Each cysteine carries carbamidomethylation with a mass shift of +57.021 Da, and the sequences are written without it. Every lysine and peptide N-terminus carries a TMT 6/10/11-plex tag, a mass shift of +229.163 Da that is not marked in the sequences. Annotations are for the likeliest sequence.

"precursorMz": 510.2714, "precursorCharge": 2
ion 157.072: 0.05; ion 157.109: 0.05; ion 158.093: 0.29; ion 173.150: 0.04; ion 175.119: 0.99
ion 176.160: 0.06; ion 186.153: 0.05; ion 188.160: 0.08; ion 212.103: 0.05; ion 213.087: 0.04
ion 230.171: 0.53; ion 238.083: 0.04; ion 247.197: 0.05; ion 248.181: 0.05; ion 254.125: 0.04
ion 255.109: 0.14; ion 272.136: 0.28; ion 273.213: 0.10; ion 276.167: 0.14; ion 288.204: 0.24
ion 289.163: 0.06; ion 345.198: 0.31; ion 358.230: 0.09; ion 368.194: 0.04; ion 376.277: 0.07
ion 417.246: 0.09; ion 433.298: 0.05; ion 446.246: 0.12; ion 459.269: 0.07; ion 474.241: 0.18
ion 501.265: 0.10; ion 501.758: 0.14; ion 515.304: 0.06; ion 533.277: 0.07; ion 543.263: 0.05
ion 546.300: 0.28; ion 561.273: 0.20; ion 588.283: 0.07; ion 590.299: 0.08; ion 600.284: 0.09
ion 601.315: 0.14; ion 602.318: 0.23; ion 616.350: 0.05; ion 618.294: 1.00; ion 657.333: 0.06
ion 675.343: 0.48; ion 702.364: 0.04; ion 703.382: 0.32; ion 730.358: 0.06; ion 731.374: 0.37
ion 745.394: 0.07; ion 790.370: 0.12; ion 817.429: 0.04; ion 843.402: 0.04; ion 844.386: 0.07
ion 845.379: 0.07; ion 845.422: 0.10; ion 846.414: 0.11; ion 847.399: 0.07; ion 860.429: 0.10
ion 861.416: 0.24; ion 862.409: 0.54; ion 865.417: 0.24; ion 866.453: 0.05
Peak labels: 175.119: y1+ +R; 289.163: y2+ +N; 459.269: y4+ +GL; 546.300: y5+ +S; 675.343: y6+ +E; 345.198: b1+ +D; 474.241: b2+ +E; 561.273: b3+ +S; 618.294: b4+ +G; 731.374: b5+ +L; 845.422: b6+ +N; 157.109: y1-H2O+; 158.093: y1-NH3+; 272.136: y2-NH3+; 657.333: y6-H2O+; 543.263: b3-H2O+; 600.284: b4-H2O+; 446.246: a2+; 533.277: a3+; 590.299: a4+; 703.382: a5+; 817.429: a6+; 501.265: parent-H2O++; 501.758: parent-NH3++; 230.171: tag ion
Assignment: DESGLNR (confident, 99%)
Theoretical neutral mass: 1018.5246 Da; Explained intensity: 62%; Bond coverage: 6 of 6; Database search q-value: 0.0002; Order not shown by the fragments: none

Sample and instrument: The analysed material came from Mus musculus. Experimental condition: material: spinal cord, Triton X-100 insoluble fraction; extract: 0.5% Triton X-100 insoluble fraction. The proteins were cleaved with trypsin. Measurements were performed with Orbitrap Fusion Lumos as the instrument.